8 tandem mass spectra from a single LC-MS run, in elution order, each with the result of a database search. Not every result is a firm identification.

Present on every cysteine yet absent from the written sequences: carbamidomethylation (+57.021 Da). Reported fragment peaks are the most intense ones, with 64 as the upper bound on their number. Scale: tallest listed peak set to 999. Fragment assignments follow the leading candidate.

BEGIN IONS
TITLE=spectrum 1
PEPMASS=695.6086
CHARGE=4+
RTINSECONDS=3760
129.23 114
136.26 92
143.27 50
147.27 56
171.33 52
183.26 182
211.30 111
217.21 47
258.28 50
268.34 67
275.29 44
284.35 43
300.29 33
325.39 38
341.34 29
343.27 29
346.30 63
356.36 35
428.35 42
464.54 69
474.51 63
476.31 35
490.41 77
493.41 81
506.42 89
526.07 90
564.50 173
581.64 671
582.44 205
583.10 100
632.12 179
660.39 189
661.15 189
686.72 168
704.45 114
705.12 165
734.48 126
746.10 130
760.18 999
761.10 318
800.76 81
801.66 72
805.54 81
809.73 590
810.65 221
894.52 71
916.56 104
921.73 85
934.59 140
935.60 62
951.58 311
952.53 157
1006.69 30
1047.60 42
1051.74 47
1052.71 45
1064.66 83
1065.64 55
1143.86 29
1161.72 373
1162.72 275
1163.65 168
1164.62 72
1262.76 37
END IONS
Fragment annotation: 129.23 (y(1)-H2O), 136.26 (imm. Y), 147.27 (y(1)), 275.29 (y(2)), 346.30 (y(3)), 493.41 (y(4)), 526.07 (b(10)²⁺), 564.50 (y(5)), 581.64 (y(11)²⁺), 632.12 (b(12)²⁺), 660.39 (b(13)²⁺ or y(6)-NH3), 734.48 (y(7)), 760.18 (b(15)²⁺), 809.73 (b(16)²⁺), 894.52 (y(8)), 951.58 (y(9)), 952.53 (y(9)+i), 1047.60 (y(10)-NH3), 1051.74 (b(21)²⁺), 1064.66 (y(10)), 1065.64 (y(10)+i), 1143.86 (b(23)²⁺), 1161.72 (y(11)), 1162.72 (y(11)+i), 1262.76 (b(12))
First choice: KESSFYGGHGIVGAQVPLGCGIAFAQK selected as M+1
Confidence in the match: almost certain, 99%

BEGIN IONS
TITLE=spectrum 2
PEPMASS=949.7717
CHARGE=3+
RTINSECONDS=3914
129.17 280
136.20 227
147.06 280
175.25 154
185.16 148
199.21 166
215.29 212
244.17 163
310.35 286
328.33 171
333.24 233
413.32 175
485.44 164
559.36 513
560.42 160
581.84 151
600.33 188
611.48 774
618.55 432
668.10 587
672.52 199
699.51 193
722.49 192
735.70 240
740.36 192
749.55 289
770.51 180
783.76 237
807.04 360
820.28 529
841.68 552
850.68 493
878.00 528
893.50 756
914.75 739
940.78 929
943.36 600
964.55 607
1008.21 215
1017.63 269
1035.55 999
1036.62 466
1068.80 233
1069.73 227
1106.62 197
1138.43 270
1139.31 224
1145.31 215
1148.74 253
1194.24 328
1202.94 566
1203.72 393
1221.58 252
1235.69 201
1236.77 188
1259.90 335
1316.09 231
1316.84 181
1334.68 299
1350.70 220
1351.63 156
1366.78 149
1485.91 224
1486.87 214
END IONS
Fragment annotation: 129.17 (a(2) or y(1)-H2O), 136.20 (imm. Y), 147.06 (y(1)), 215.29 (b(5)²⁺), 333.24 (y(2)), 559.36 (y(4)), 560.42 (y(4)+i), 611.48 (b(12)²⁺), 618.55 (y(11)²⁺), 668.10 (b(13)²⁺), 722.49 (y(5)), 740.36 (b(14)-H2O²⁺), 749.55 (b(14)²⁺), 807.04 (b(15)²⁺), 850.68 (b(16)²⁺), 893.50 (y(7)), 964.55 (y(8)), 1017.63 (y(9)-H2O), 1035.55 (y(9)), 1036.62 (y(9)+i), 1106.62 (b(11)), 1145.31 (b(22)²⁺), 1148.74 (y(10)), 1221.58 (b(12)), 1235.69 (y(11)), 1236.77 (y(11)+i), 1334.68 (b(13)), 1350.70 (y(12)), 1351.63 (y(12)+i)
First choice: VGGTNH(+15.99)SHATQDLYDSIAAGNYPEWK
Confidence in the match: about even, 40%
Alternative assignments: VGGTNHSH(+15.99)ATQDLYDSIAAGNYPEWK (less likely, 25%)
The peaks do not settle the modification site.

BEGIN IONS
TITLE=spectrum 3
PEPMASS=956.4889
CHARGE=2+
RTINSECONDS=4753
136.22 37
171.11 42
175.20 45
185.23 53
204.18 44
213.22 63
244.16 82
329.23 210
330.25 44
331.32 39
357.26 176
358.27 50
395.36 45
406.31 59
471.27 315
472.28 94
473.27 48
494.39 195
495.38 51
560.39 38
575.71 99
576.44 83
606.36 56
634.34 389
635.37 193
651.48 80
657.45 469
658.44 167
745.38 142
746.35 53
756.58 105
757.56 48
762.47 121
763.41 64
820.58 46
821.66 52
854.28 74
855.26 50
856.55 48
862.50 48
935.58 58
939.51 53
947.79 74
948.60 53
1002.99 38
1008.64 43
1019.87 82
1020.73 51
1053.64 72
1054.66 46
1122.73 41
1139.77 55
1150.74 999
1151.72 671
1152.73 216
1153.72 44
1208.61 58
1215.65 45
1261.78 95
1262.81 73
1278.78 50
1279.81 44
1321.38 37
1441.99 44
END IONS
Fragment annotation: 136.22 (imm. Y), 244.16 (b(2)), 329.23 (a(3)), 331.32 (y(3)), 357.26 (b(3)), 358.27 (b(3)+i), 471.27 (b(4)), 472.28 (b(4)+i), 560.39 (y(6)), 575.71 (y(12)²⁺), 606.36 (a(5)), 634.34 (b(5)), 635.37 (b(5)+i), 657.45 (y(7)), 658.44 (y(7)+i), 745.38 (b(6)-NH3), 746.35 (b(6)-NH3+i), 756.58 (y(8)), 757.56 (y(8)+i), 762.47 (b(6)), 763.41 (b(6)+i), 939.51 (b(8)-NH3), 1053.64 (y(11)), 1054.66 (y(11)+i), 1150.74 (y(12)), 1151.72 (y(12)+i), 1261.78 (y(13)-NH3), 1262.81 (y(13)-NH3+i), 1278.78 (y(13)), 1279.81 (y(13)+i), 1441.99 (y(14))
First choice: (+26.02)-CGINYQPPTVVPGGDLAK
Confidence in the match: highly likely, 90%

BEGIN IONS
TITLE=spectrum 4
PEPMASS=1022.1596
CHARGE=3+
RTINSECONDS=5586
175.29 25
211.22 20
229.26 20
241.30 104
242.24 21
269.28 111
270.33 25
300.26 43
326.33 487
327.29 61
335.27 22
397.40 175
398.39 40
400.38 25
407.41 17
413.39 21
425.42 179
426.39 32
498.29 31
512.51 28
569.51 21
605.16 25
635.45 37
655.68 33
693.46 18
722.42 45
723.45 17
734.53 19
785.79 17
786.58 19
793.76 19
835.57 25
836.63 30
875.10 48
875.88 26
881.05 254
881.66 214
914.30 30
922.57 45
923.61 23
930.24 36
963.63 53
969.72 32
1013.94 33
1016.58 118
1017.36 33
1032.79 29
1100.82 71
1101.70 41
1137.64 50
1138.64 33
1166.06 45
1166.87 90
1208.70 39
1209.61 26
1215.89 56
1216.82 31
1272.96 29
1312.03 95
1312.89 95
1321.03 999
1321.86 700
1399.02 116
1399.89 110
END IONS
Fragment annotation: 175.29 (y(1)), 241.30 (a(2)), 269.28 (b(2)), 326.33 (b(3)), 335.27 (y(2)), 397.40 (a(4)), 425.42 (b(4)), 426.39 (b(4)+i), 498.29 (y(3)), 512.51 (y(8)²⁺), 569.51 (y(9)²⁺), 722.42 (y(5)), 723.45 (y(5)+i), 734.53 (b(7)), 835.57 (y(6)), 836.63 (y(15)²⁺), 881.05 (y(23)³⁺), 922.57 (y(7)), 923.61 (y(7)+i), 1016.58 (p-H2O³⁺), 1100.82 (y(19)²⁺), 1137.64 (y(9)), 1138.64 (y(9)+i), 1166.06 (y(20)²⁺), 1208.70 (y(10)), 1209.61 (y(10)+i), 1312.03 (y(23)-H2O²⁺), 1321.03 (y(23)²⁺), 1399.02 (y(25)²⁺)
First choice: (+26.02)-ELGVPIVMHDYLTGGFTANTSLSHYCR
Confidence in the match: highly likely, 90%

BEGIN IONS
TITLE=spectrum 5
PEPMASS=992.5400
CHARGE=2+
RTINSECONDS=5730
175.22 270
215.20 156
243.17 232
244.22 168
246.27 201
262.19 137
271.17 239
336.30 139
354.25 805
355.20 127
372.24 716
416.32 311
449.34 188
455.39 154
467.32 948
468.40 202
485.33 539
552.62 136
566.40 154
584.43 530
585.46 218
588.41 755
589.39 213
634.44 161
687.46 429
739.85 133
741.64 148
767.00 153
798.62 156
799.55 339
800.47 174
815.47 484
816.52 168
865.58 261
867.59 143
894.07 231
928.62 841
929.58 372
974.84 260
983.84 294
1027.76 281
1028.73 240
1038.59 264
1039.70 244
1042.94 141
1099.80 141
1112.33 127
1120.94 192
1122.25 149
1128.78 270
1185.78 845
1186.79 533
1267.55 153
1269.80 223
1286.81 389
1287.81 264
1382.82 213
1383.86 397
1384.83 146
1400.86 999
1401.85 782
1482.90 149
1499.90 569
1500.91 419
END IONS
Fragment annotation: 175.22 (y(1)), 243.17 (a(2)), 246.27 (y(2)), 271.17 (b(2)), 354.25 (b(3)-H2O), 355.20 (b(3)-H2O+i), 372.24 (b(3)), 416.32 (y(4)), 467.32 (b(4)-H2O), 468.40 (b(4)-H2O+i), 485.33 (b(4)), 566.40 (b(5)-H2O), 584.43 (b(5)), 585.46 (b(5)+i), 588.41 (y(6)), 589.39 (y(6)+i), 687.46 (y(7)), 741.64 (y(15)-H2O²⁺), 799.55 (b(7)), 800.47 (b(7)+i), 815.47 (y(8)), 816.52 (y(8)+i), 928.62 (y(9)), 929.58 (y(9)+i), 983.84 (p-H2O²⁺), 1027.76 (y(10)), 1038.59 (b(10)-H2O), 1128.78 (y(11)), 1185.78 (y(12)), 1186.79 (y(12)+i), 1269.80 (y(13)-NH3 or a(12)), 1286.81 (y(13)), 1287.81 (y(13)+i), 1382.82 (y(14)-H2O), 1383.86 (y(14)-NH3), 1384.83 (y(14)-NH3+i), 1400.86 (y(14)), 1401.85 (y(14)+i), 1482.90 (y(15)-NH3), 1499.90 (y(15)), 1500.91 (y(15)+i)
First choice: (+42.01)-EVTIVNTGTVLQVGDGIAR
Confidence in the match: highly likely, 85%

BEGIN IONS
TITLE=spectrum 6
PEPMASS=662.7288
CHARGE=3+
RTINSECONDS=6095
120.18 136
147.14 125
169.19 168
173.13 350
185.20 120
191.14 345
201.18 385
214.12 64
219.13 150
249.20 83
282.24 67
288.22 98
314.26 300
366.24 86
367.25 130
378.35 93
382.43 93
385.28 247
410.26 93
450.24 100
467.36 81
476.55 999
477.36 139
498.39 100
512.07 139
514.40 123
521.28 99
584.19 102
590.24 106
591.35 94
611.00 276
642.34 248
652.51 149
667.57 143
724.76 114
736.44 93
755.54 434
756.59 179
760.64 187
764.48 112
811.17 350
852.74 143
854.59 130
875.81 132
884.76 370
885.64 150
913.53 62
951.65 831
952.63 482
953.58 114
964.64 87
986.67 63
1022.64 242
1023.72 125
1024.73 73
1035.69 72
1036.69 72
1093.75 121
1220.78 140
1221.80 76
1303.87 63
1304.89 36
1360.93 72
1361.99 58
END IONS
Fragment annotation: 147.14 (y(1)), 173.13 (a(2)), 201.18 (b(2)), 314.26 (b(3)), 367.25 (b(4)-H2O), 378.35 (y(6)²⁺), 385.28 (b(4)), 476.55 (y(8)²⁺), 498.39 (b(5)), 512.07 (y(9)²⁺), 514.40 (y(4)), 642.34 (y(5)), 652.51 (y(12)²⁺), 755.54 (y(6)), 756.59 (y(6)+i), 854.59 (y(7)), 884.76 (y(17)-H2O²⁺), 951.65 (y(8)), 952.63 (y(8)+i), 964.64 (b(10)), 1022.64 (y(9)), 1023.72 (y(9)+i), 1035.69 (b(11)), 1093.75 (y(10)), 1303.87 (y(12)), 1304.89 (y(12)+i), 1360.93 (y(13)), 1361.99 (y(13)+i)
First choice: SLLALQGPLAAPVLQH(+15.99)LTK
Confidence in the match: more likely than not, 70%

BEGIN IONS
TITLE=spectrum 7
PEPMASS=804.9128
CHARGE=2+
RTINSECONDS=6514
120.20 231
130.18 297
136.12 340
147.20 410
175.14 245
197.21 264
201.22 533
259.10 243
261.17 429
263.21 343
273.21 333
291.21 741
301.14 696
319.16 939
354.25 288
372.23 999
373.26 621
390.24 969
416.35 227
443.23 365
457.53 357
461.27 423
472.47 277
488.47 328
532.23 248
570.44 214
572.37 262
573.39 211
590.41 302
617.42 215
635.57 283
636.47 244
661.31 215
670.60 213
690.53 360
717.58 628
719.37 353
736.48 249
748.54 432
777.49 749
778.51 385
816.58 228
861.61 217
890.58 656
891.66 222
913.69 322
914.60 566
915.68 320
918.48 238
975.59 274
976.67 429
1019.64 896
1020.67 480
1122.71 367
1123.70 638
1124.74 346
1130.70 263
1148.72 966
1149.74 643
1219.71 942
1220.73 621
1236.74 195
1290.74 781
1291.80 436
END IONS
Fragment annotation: 120.20 (imm. F), 130.18 (y(1)-NH3), 147.20 (y(1)), 291.21 (a(2)), 301.14 (b(2)-H2O), 319.16 (b(2)), 372.23 (b(3)-H2O), 390.24 (b(3)), 443.23 (b(4)-H2O), 461.27 (b(4)), 472.47 (y(4)), 572.37 (b(5)-H2O), 590.41 (b(5)), 690.53 (y(6)), 719.37 (b(6)), 777.49 (y(7)), 778.51 (y(7)+i), 890.58 (y(8)), 891.66 (y(8)+i), 1019.64 (y(9)), 1020.67 (y(9)+i), 1130.70 (y(10)-H2O), 1148.72 (y(10)), 1149.74 (y(10)+i), 1219.71 (y(11)), 1220.73 (y(11)+i), 1236.74 (b(11)), 1290.74 (y(12)), 1291.80 (y(12)+i)
First choice: (+42.01)-EFAAEEISSMVLIK
Confidence in the match: more likely than not, 75%

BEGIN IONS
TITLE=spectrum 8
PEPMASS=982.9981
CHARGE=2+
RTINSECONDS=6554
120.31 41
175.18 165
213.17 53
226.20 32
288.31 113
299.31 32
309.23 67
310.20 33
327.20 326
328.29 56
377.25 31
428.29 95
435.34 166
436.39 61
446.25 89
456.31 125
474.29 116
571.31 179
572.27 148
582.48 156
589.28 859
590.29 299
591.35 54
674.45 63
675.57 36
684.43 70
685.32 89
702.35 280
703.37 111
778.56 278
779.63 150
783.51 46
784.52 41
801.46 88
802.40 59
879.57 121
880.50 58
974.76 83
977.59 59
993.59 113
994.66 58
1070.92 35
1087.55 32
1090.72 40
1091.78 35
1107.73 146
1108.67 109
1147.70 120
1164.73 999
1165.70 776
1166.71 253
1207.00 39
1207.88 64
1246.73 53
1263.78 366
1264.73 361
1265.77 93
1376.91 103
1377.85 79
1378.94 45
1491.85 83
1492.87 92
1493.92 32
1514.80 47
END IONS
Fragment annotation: 120.31 (imm. F), 175.18 (y(1)), 213.17 (b(2)), 288.31 (y(2)), 299.31 (a(3)), 309.23 (b(3)-H2O), 327.20 (b(3)), 435.34 (y(3)), 436.39 (y(3)+i), 446.25 (a(4)), 456.31 (b(4)-H2O), 474.29 (b(4)), 571.31 (b(5)-H2O), 582.48 (y(4)), 589.28 (b(5)), 590.29 (b(5)+i), 674.45 (a(6)), 684.43 (b(6)-H2O), 685.32 (b(6)-NH3), 702.35 (b(6)), 703.37 (b(6)+i), 778.56 (y(6)), 779.63 (y(6)+i), 783.51 (b(7)-H2O), 801.46 (b(7)), 879.57 (y(7)), 880.50 (y(7)+i), 993.59 (y(8)), 994.66 (y(8)+i), 1090.72 (y(9)-NH3), 1091.78 (y(9)-NH3+i), 1107.73 (y(9)), 1108.67 (y(9)+i), 1147.70 (y(10)-NH3), 1164.73 (y(10)), 1165.70 (y(10)+i), 1246.73 (y(11)-NH3), 1263.78 (y(11)), 1264.73 (y(11)+i), 1376.91 (y(12)), 1377.85 (y(12)+i), 1491.85 (y(13)), 1492.87 (y(13)+i)
First choice: (+26.02)-EGNFDLVGNNTPVFFIR
Confidence in the match: about even, 40%

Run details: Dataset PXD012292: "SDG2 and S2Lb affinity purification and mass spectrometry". The material is from Arabidopsis thaliana. Digest: trypsin. MS used: Orbitrap Fusion. MS2 resolution: low (0.5 m/z tolerance).